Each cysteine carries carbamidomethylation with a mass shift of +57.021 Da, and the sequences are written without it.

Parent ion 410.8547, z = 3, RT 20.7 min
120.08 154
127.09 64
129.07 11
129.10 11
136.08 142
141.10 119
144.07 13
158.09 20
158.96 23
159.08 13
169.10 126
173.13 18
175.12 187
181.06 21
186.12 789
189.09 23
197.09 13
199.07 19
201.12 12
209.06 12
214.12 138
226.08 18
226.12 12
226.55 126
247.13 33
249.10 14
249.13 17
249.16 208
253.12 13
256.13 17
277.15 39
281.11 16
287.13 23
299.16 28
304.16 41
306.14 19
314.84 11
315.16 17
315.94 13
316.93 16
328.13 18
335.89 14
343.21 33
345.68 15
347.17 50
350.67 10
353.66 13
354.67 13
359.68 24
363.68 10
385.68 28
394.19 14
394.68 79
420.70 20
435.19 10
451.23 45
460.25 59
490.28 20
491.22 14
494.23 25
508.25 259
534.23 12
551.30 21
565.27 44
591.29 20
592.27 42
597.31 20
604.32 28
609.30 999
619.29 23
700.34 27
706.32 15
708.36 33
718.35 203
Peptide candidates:
* ENFNEHLGDR: probable, 90%
PTMs: none | Elemental formula: C51H75N17O19 | Monoisotopic mass: 1229.5425 Da | Precursor mass error: -0.2 ppm | Intensity explained: 12% | Backbone bonds with an ion: 7 of 9 | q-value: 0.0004 | Measured neutral mass: 1229.542 Da
Explained peaks: 120.08: F immonium; 158.09: y1-17; 175.12: y1; 226.08: b2-18; 299.16: y5^2+; 347.17: y3; 354.67: y6-18^2+; 363.68: y6^2+; 420.70: y7^2+; 460.25: y4; 494.23: y8^2+; 597.31: y5

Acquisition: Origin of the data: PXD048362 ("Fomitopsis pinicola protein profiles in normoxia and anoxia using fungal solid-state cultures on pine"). Species of origin: Fomitopsis pinicola. Peptides were generated by digestion with trypsin. Instrument | Orbitrap Exploris 480.